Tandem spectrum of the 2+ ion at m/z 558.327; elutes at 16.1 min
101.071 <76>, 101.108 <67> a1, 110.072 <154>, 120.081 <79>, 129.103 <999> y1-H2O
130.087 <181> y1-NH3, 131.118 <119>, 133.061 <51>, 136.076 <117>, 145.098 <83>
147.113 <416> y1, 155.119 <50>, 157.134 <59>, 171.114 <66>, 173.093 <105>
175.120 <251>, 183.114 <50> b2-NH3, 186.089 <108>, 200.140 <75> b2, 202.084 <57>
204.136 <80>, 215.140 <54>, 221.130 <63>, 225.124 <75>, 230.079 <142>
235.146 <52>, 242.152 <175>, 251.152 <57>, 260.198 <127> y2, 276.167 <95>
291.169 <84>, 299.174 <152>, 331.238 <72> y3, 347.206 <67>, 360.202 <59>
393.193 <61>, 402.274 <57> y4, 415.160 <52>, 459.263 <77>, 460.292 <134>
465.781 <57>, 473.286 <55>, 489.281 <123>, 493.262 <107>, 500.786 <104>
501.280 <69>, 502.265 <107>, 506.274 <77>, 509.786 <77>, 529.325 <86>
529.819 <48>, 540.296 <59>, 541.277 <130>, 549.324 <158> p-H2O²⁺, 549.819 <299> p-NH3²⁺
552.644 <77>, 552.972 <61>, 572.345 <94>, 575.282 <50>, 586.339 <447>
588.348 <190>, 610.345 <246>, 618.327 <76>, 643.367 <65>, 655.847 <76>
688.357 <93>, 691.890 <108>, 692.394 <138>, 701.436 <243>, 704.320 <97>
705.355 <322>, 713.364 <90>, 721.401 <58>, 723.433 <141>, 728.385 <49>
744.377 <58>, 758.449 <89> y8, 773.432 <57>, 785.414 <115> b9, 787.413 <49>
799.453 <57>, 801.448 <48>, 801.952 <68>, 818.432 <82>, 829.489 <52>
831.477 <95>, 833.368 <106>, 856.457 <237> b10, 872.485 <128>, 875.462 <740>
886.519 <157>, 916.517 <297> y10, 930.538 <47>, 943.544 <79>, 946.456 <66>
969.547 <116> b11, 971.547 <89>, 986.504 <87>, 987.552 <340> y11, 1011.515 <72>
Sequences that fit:
  KAGTGDALAALK: 0.99
PTMs: none
Calculated mass: 1114.6346 Da
Source protein: ABC transporter, periplasmic substrate-binding protein, putative (DVU_0978, Q72DF1)
Protein positions: 69-80
Order not shown by the fragments: G3-T4, G5-L8

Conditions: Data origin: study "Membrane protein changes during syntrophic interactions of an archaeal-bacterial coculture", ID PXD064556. Species listed for the study: Nitratidesulfovibrio vulgaris str. Hildenborough and Methanococcus maripaludis S2. The sample: material: whole cells; medium: CCMA medium, anaerobic, 37 °C; time: stationary phase. Cleaved with trypsin. Peptides were fragmented with HCD and the spectra were recorded on Orbitrap Exploris 480.